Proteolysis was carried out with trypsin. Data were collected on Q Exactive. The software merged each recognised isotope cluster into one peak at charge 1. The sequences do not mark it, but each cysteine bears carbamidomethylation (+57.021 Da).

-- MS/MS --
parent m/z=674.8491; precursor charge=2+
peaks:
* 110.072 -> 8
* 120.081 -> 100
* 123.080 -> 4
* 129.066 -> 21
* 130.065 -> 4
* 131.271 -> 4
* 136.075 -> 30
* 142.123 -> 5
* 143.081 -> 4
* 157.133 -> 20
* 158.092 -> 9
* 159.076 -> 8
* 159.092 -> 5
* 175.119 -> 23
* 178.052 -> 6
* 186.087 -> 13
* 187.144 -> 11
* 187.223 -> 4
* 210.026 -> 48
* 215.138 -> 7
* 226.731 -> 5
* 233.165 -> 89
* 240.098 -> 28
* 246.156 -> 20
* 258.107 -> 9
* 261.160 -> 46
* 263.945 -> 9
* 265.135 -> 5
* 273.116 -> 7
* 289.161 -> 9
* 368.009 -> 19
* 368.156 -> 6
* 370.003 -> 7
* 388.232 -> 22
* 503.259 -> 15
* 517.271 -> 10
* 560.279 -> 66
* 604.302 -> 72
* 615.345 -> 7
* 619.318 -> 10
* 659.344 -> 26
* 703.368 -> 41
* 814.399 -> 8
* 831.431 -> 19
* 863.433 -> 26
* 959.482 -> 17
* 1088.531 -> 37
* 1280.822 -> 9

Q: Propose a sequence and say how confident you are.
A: FLEQQVSEVNR
Probability: 99%

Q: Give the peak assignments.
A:
120.081: imm. F
158.092: y1-NH3+
175.119: y1+
233.165: a2+
240.098: internal EQ-H2O
258.107: internal EQ
261.160: b2+
289.161: y2+
388.232: y3+
517.271: y4+
604.302: y5+
703.368: y6+
814.399: b7-H2O+
831.431: y7+
959.482: y8+
1088.531: y9+

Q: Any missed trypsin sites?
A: No site was missed.

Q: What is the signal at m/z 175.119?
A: The peak at m/z 175.119 is the ion y1+, which here means the last residue (R), charge 1+.

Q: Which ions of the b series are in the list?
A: b2.

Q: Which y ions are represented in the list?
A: y1, y2, y3, y4, y5, y6, y7, y8 and y9.